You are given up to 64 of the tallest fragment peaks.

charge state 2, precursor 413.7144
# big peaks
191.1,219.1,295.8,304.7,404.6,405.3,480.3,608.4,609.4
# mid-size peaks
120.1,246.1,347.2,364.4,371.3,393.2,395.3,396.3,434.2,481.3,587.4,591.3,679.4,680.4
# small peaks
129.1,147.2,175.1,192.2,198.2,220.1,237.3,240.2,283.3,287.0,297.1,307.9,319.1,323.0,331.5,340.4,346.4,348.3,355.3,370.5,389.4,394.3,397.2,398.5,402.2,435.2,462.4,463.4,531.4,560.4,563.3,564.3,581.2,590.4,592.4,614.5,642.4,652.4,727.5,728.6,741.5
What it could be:
1. FAQSFAR - confident, 99%
Mods: none; Intensity explained: 75%; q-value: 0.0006; From protein: Uncharacterized protein (BN1095_340104, A0A031WFX4)
What each peak is:
175.1: y1
191.1: a2
219.1: b2
246.1: y2
295.8: y5-18^2
304.7: y5^2
319.1: a3
340.4: y6^2
347.2: b3
393.2: y3
394.3: y3 13C
404.6: precursor-18^2
434.2: b4
435.2: b4 13C
480.3: y4
481.3: y4 13C
564.3: b5-17
590.4: y5-18
591.3: y5-17
592.4: y5-17 13C
608.4: y5
609.4: y5 13C
679.4: y6
680.4: y6 13C

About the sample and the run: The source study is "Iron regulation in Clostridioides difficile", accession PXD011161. Sample species: Clostridioides difficile 050-P50-2011. Enzyme: trypsin. Instrument used: LTQ Orbitrap Elite. Fragmentation used: CID. Low-resolution MS/MS; allow 0.5 m/z on fragment masses.